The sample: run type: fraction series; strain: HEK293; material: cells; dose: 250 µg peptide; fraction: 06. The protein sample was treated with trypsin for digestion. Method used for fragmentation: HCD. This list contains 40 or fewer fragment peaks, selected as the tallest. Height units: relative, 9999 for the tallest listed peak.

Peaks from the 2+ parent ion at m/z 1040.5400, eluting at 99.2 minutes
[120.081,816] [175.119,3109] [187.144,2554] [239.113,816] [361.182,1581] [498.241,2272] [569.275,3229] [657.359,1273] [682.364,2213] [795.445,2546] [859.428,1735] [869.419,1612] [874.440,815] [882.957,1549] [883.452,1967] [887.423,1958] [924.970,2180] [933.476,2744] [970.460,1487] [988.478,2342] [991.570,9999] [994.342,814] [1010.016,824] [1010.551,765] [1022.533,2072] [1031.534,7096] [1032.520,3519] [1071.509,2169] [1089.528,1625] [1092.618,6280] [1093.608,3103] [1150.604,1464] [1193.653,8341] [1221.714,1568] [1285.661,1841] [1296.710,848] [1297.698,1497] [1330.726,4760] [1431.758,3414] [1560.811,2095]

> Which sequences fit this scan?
{"TITGFQ(+0.98)THTTPVLLAHGER": "99%"}

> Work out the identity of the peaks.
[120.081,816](immonium F) [175.119,3109](y1) [187.144,2554](a2) [239.113,816](int. TH) [361.182,1581](y3) [498.241,2272](y4) [569.275,3229](y5) [657.359,1273](y12-NH3^2) [682.364,2213](y6) [795.445,2546](y7) [859.428,1735](a8) [869.419,1612](b8-H2O) [874.440,815](y16-NH3^2) [882.957,1549](y16^2) [883.452,1967](y16^2 13C) [887.423,1958](b8) [924.970,2180](y17-NH3^2) [933.476,2744](y17^2) [970.460,1487](b9-H2O) [988.478,2342](b9) [991.570,9999](y9) [994.342,814](unassigned) [1010.016,824](unassigned) [1010.551,765](unassigned) [1022.533,2072](unassigned) [1031.534,7096](prec-H2O^2) [1032.520,3519](unassigned) [1071.509,2169](b10-H2O) [1089.528,1625](b10) [1092.618,6280](y10) [1093.608,3103](unassigned) [1150.604,1464](unassigned) [1193.653,8341](y11) [1221.714,1568](unassigned) [1285.661,1841](b12) [1296.710,848](unassigned) [1297.698,1497](unassigned) [1330.726,4760](y12) [1431.758,3414](y13) [1560.811,2095](y14)

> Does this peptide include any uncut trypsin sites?
None present.

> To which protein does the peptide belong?
26S proteasome non-ATPase regulatory subunit 2 (PSMD2, Q13200), residues 861 to 879.

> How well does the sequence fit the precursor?
m/z (calc) = 1040.5447; error = -4.5 ppm.